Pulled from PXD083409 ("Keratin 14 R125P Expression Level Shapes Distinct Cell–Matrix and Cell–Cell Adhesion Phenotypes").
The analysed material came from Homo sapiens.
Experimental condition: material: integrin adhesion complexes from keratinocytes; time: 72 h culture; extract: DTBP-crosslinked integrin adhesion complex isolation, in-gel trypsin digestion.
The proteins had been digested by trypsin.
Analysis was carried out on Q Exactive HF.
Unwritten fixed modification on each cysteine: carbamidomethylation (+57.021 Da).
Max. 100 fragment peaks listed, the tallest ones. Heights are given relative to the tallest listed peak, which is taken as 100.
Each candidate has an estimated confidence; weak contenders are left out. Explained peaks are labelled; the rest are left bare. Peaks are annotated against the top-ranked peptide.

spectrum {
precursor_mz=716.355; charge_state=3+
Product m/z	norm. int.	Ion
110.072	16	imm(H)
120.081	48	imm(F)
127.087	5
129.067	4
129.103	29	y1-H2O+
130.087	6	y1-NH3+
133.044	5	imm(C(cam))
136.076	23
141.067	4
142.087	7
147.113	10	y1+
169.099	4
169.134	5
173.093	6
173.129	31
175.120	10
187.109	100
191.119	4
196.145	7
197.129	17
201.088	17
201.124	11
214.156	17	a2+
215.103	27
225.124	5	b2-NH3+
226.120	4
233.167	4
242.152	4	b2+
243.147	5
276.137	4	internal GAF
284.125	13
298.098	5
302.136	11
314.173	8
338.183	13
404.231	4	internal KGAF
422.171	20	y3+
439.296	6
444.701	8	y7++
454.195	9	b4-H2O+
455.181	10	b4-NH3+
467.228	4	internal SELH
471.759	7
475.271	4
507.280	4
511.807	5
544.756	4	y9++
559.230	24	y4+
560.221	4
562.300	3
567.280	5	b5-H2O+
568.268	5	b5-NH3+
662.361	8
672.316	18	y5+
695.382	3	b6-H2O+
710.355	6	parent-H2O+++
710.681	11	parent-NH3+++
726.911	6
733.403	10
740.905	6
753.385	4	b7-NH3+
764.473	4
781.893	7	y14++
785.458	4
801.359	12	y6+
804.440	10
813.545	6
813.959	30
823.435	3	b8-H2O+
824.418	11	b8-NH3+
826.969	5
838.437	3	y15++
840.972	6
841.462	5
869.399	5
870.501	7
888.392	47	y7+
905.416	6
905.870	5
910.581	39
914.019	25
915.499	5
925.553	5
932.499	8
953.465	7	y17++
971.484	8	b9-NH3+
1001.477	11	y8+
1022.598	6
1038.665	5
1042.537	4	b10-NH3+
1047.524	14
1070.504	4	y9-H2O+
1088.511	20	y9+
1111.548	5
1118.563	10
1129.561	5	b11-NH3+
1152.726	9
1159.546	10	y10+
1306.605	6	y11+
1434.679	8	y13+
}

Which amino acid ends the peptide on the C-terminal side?
Lysine, written K.

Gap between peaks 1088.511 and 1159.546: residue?
Measured gap 71.035 versus residue mass 71.037: a match to alanine (A).

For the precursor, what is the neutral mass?
From (m/z − 1.00728) × 3 we get 2146.043 Da.

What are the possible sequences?
QLDDLKGAFASLSELHCDK
Match confidence: 99%